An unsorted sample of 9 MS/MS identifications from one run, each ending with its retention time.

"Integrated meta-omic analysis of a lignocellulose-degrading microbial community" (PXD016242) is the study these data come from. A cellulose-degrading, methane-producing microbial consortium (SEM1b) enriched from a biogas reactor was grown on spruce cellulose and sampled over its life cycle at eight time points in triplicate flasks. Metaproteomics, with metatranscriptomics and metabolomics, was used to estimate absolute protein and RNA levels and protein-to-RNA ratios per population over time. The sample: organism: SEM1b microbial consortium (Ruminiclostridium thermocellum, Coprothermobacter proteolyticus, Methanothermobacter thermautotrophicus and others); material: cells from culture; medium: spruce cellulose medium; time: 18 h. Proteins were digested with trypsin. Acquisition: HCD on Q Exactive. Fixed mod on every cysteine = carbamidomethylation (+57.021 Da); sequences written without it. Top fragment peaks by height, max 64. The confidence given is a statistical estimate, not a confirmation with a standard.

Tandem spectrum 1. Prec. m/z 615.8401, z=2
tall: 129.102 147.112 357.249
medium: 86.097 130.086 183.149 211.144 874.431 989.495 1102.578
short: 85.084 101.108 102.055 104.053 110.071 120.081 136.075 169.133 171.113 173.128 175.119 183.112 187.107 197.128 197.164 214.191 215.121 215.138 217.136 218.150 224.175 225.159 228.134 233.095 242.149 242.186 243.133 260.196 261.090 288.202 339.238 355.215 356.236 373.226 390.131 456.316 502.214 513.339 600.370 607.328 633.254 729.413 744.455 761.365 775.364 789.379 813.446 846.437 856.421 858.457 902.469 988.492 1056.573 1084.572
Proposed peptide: KLMEESGVPIK, 0.99
Ion assignments: y(1)-H2O = 129.102 | y(3) = 357.249 | y(1) = 147.112 | imm. L/I = 86.097 | b(8) = 874.431 | y(9) = 989.495 | y(1)-NH3 = 130.086 | int(PI-CO) = 183.149 | y(10) = 1102.578 | int(PI) = 211.144 | y(2) = 260.196 | y(8) = 858.457 | a(1) = 101.108 | b(2) = 242.186 | b(7) = 775.364 | y(7) = 729.413 | y(6) = 600.370 | b(2)-H2O = 224.175 | a(8) = 846.437 | b(2)-NH3 = 225.159 | precursor-NH3^2+ = 607.328 | imm. M = 104.053 | y(3)-H2O = 339.238 | imm. E = 102.055 | b(10) = 1084.572 | a(2) = 214.191 | b(3) = 373.226 | int(ME) = 261.090 | int(MEE) = 390.131 | b(8)-H2O = 856.421 | y(4) = 456.316 | y(5) = 513.339 | int(VP) = 197.128 | b(3)-H2O = 355.215 | int(VP-CO) = 169.133 | int(ME-CO) = 233.095 | a(10) = 1056.573
tR = 13.1 min

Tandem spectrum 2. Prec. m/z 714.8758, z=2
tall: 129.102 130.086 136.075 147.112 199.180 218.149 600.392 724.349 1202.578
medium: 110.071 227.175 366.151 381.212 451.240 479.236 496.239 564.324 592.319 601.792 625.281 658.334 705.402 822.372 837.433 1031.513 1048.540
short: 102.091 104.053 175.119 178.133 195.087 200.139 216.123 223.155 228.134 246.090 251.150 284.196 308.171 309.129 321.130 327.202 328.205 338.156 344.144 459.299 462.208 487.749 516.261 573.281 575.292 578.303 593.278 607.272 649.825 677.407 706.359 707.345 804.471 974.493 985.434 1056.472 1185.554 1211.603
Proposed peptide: LIGNGHIVEDYAK, 0.99
Ion assignments: a(2) = 199.180 | y(1) = 147.112 | y(1)-H2O = 129.102 | imm. Y = 136.075 | y(1)-NH3 = 130.086 | y(2) = 218.149 | y(6) = 724.349 | y(11) = 1202.578 | y(3) = 381.212 | y(11)^2+ = 601.792 | b(2) = 227.175 | y(7) = 837.433 | b(6) = 592.319 | imm. H = 110.071 | y(8)-NH3^2+ = 479.236 | y(12)^2+ = 658.334 | b(10) = 1048.540 | y(5) = 625.281 | int(GNGH) = 366.151 | y(9) = 1031.513 | b(7) = 705.402 | a(6) = 564.324 | y(4) = 496.239 | y(8) = 974.493 | int(GH) = 195.087 | y(8)^2+ = 487.749 | y(2)-H2O = 200.139 | a(7) = 677.407 | y(9)^2+ = 516.261 | precursor-NH3^2+ = 706.359 | int(GHI) = 308.171 | b(6)-NH3 = 575.292 | b(3) = 284.196 | y(10)^2+ = 573.281 | y(11)-NH3 = 1185.554 | y(11)-NH3^2+ = 593.278 | b(8) = 804.471 | int(HI) = 251.150 | b(11) = 1211.603 | int(VED) = 344.144 | int(NGH) = 309.129 | int(HI-CO) = 223.155 | y(12)-NH3^2+ = 649.825 | y(5)-H2O = 607.272
tR = 14.1 min

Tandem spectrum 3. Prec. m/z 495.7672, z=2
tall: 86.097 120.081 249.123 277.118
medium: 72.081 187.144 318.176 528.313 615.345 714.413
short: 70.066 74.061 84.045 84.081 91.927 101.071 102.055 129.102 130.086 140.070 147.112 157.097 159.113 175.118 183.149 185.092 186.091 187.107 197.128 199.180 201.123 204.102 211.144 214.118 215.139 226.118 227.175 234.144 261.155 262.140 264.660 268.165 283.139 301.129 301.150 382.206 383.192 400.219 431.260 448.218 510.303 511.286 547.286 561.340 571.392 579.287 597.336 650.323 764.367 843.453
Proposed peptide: FEVSPLGNK, 0.99
Ion assignments: imm. F = 120.081 | a(2) = 249.123 | imm. L/I = 86.097 | b(2) = 277.118 | y(5) = 528.313 | y(7) = 714.413 | y(3) = 318.176 | y(6) = 615.345 | imm. V = 72.081 | y(1)-H2O = 129.102 | imm. E = 102.055 | imm. P = 70.066 | y(1) = 147.112 | y(2) = 261.155 | int(VS) = 187.107 | imm. E-H2O = 84.045 | int(VS-CO) = 159.113 | y(5)^2+ = 264.660 | y(1)-NH3 = 130.086 | imm. K-NH3 = 84.081 | int(PLGN) = 382.206 | int(SP) = 185.092 | int(PL-CO) = 183.149 | y(8) = 843.453 | y(3)-NH3 = 301.150 | y(5)-NH3 = 511.286 | int(PL) = 211.144 | y(4) = 431.260 | y(6)-H2O = 597.336 | int(SP-CO) = 157.097 | int(PLG) = 268.165
tR = 16.4 min

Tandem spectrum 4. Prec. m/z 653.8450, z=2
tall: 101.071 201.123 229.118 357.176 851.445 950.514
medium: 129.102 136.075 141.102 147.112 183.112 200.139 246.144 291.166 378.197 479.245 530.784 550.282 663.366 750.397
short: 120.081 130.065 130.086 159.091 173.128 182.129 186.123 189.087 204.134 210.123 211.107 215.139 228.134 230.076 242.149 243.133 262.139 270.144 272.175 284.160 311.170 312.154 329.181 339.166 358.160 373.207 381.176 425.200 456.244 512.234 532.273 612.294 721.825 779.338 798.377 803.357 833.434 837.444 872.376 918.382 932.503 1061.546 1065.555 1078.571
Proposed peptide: DLQVTSIATSSGK, 0.99
Ion assignments: a(2) = 201.123 | imm. Q = 101.071 | y(9) = 851.445 | b(2) = 229.118 | b(3) = 357.176 | y(10) = 950.514 | y(6) = 550.282 | y(8) = 750.397 | y(5) = 479.245 | y(4) = 378.197 | y(1)-H2O = 129.102 | y(11)-H2O^2+ = 530.784 | y(3) = 291.166 | int(QV-CO) = 200.139 | y(7) = 663.366 | y(1) = 147.112 | int(QV) = 228.134 | y(2) = 204.134 | y(1)-NH3 = 130.086 | b(4) = 456.244 | y(11) = 1078.571 | y(11)-NH3 = 1061.546 | int(LQ) = 242.149 | int(TSIA) = 373.207 | y(9)-H2O = 833.434 | b(2)-H2O = 211.107 | b(3)-H2O = 339.166 | y(2)-H2O = 186.123 | y(10)-H2O = 932.503 | a(3) = 329.181 | y(6)-H2O = 532.273 | int(TS) = 189.087
tR = 17.0 min

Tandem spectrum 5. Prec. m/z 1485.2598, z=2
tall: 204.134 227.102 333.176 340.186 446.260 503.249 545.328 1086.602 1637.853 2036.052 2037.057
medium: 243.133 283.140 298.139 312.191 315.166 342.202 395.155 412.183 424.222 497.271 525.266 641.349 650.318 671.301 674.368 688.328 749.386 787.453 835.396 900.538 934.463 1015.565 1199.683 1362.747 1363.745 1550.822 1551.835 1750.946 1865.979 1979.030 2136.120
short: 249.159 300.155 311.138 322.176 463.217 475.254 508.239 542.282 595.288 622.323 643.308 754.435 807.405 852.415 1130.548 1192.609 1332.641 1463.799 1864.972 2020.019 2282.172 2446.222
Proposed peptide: NAPEIYFVGNNISSTYIADLLEVIEGK, 0.99
Ion assignments: int(PE) = 227.102 | int(PEI) = 340.186 | y(19) isotope = 2037.057 | y(4) = 446.260 | y(15) = 1637.853 | y(19) = 2036.052 | y(5) = 545.328 | y(3) = 333.176 | y(10) = 1086.602 | int(PEIY) = 503.249 | y(2) = 204.134 | y(3)-H2O = 315.166 | y(7) = 787.453 | b(5) = 525.266 | y(6) = 674.368 | b(4) = 412.183 | y(8) = 900.538 | y(9) = 1015.565 | int(PEIYF) = 650.318 | b(3) = 283.140 | b(7) = 835.396 | int(PEIYFV) = 749.386 | y(14) isotope = 1551.835 | b(4)-NH3 = 395.155 | b(6)-NH3 = 671.301 | b(8) = 934.463 | b(6) = 688.328 | y(16) = 1750.946 | int(EI) = 243.133 | y(12) isotope = 1363.745 | y(12) = 1362.747 | y(11) = 1199.683 | y(14) = 1550.822 | a(5) = 497.271 | int(DLL) = 342.202 | int(IYF) = 424.222 | int(APE) = 298.139 | y(18) = 1979.030 | y(21) = 2282.172 | int(YIAD) = 463.217 | y(13) = 1463.799 | b(5)-NH3 = 508.239 | y(17) = 1864.972 | int(IAD) = 300.155 | a(7) = 807.405 | int(YF) = 311.138 | int(PEI-H2O) = 322.176 | b(12) = 1332.641
tR = 75.3 min

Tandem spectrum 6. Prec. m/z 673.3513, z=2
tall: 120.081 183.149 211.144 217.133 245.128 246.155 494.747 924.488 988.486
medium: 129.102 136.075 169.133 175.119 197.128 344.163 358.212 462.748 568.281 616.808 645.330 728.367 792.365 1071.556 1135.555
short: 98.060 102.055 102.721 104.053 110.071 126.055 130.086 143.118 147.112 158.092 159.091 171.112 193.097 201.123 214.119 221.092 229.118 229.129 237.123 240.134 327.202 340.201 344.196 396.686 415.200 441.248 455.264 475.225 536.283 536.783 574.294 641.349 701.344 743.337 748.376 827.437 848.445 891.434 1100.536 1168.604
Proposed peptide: LPFPVM(ox)AVNDAR, 0.99
Ion assignments: y(2) = 246.155 | b(2) = 211.144 | y(9)-CH4SO = 924.488 | y(9)^2+ = 494.747 | imm. F = 120.081 | a(2) = 183.149 | y(9) = 988.486 | int(PF-CO) = 217.133 | int(PF) = 245.128 | int(PV-CO) = 169.133 | y(6) = 645.330 | y(7)-CH4SO = 728.367 | y(7) = 792.365 | y(10)-CH4SO = 1071.556 | int(PV) = 197.128 | y(9)-CH4SO^2+ = 462.748 | y(10)^2+ = 568.281 | y(10) = 1135.555 | y(1) = 175.119 | b(3) = 358.212 | int(PVM(ox)) = 344.163 | y(11)^2+ = 616.808 | y(8) = 891.434 | y(4) = 475.225 | y(5) = 574.294 | y(8)-CH4SO = 827.437 | int(VN) = 214.119 | int(PVM(ox)A) = 415.200 | precursor-CH4SO^2+ = 641.349 | b(3)-H2O = 340.201 | int(AV-CO) = 143.118 | y(1)-NH3 = 158.092 | y(10)-CH4SO^2+ = 536.283 | y(2)-NH3 = 229.129 | int(AV) = 171.112 | y(7)^2+ = 396.686 | b(10) = 1100.536 | b(4) = 455.264 | imm. M = 104.053 | int(PFPV) = 441.248 | int(FPV) = 344.196 | y(11)-CH4SO = 1168.604
tR = 23.6 min

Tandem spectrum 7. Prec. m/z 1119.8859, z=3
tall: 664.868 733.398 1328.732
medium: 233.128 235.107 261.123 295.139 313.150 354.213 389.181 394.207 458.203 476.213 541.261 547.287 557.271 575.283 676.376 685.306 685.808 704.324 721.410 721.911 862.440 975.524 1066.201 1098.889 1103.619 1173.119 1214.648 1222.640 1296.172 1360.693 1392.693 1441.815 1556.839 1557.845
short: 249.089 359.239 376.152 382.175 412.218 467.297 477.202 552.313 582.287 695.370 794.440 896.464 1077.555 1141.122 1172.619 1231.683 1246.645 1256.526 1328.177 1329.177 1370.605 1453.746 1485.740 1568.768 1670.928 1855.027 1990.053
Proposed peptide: YPQSVEYM(ox)GANIATM(ox)LDIPQKLEGPGYALR, 0.99
Ion assignments: y(12) = 1328.732 | y(7) = 733.398 | y(12)^2+ = 664.868 | y(8) = 862.440 | y(9) = 975.524 | y(13) = 1441.815 | y(13)^2+ isotope = 721.911 | b(6) = 704.324 | b(4) = 476.213 | a(2) = 233.128 | b(5)-H2O = 557.271 | int(PQS) = 313.150 | b(3) = 389.181 | b(2) = 261.123 | y(14) isotope = 1557.845 | y(13)^2+ = 721.410 | y(22)^2+ isotope = 1173.119 | y(14) = 1556.839 | y(10) = 1103.619 | a(5) = 547.287 | int(PQS-H2O) = 295.139 | int(PQK) = 354.213 | b(5) = 575.283 | int(YA) = 235.107 | y(11)-NH3 = 1214.648 | b(4)-H2O = 458.203 | int(PQSVE) = 541.261 | y(6) = 676.376 | b(11) = 1256.526 | int(TM(ox)LD) = 477.202 | y(10)^2+ = 552.313 | y(3) = 359.239 | int(IPQK) = 467.297 | y(22)^2+ = 1172.619 | int(PQSV) = 412.218 | int(M(ox)LD) = 376.152 | int(TM(ox)) = 249.089 | y(11) = 1231.683
tR = 36.4 min

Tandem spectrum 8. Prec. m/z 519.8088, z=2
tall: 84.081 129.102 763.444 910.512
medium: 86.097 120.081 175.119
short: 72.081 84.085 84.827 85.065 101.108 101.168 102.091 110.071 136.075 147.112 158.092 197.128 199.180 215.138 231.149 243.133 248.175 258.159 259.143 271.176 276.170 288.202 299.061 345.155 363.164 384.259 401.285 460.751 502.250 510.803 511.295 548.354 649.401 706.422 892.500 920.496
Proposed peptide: KFGGTFLLR, 0.99
Ion assignments: imm. K-NH3 = 84.081 | y(7) = 763.444 | y(8) = 910.512 | imm. L/I = 86.097 | y(1) = 175.119 | imm. F = 120.081 | a(1) = 101.108 | precursor-NH3^2+ = 511.295 | b(2) = 276.170 | y(6) = 706.422 | b(2)-H2O = 258.159 | y(4) = 548.354 | b(2)-NH3 = 259.143 | y(2)-NH3 = 271.176 | a(2) = 248.175 | y(1)-NH3 = 158.092 | precursor-H2O^2+ = 510.803 | y(5) = 649.401 | int(FGGT) = 363.164 | y(3) = 401.285 | y(2) = 288.202 | y(3)-NH3 = 384.259 | y(8)-H2O = 892.500
tR = 17.9 min

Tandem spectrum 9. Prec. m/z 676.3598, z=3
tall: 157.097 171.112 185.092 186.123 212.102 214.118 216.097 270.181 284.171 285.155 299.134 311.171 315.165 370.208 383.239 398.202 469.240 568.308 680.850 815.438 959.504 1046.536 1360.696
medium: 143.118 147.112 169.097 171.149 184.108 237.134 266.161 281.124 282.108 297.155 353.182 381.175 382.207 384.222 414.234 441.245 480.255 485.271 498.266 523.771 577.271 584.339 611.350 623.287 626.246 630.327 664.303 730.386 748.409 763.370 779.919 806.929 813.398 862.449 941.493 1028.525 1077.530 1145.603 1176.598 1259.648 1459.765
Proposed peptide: SPNVAVVTNVSPNHLDVHK, 0.99
Ion assignments: y(9) = 1046.536 | y(8) = 959.504 | b(3) = 299.134 | b(2) = 185.092 | a(4) = 370.208 | int(PN) = 212.102 | b(4) = 398.202 | a(2) = 157.097 | int(NV-CO) = 186.123 | int(NV) = 214.118 | int(VA) = 171.112 | y(3) = 383.239 | y(12) = 1360.696 | y(2) = 284.171 | y(12)^2+ = 680.850 | int(PNV) = 311.171 | b(5) = 469.240 | int(VTN) = 315.165 | int(NVA) = 285.155 | b(6) = 568.308 | int(TN) = 216.097 | int(VAV) = 270.181 | y(15)^2+ = 815.438 | y(13)^2+ = 730.386 | y(8)^2+ = 480.255 | y(9)^2+ = 523.771 | y(11) = 1259.648 | b(3)-H2O = 281.124 | int(PNHLD) = 577.271 | int(VH) = 237.134 | y(4) = 498.266 | y(1) = 147.112 | y(10) = 1145.603 | y(14)^2+ = 779.919 | int(VA-CO) = 143.118 | y(2)-H2O = 266.161 | y(6) = 748.409 | b(3)-NH3 = 282.108 | y(5) = 611.350 | int(PN-CO) = 184.108 | int(VVTN) = 414.234 | int(PNVA) = 382.207 | int(NVAV) = 384.222 | y(7) = 862.449 | y(9)-H2O = 1028.525 | y(11)^2+ = 630.327 | int(VTN-H2O) = 297.155 | a(5) = 441.245 | b(4)-NH3 = 381.175 | y(15)-NH3^2+ = 806.929 | y(8)-H2O = 941.493 | y(13) = 1459.765
tR = 14.7 min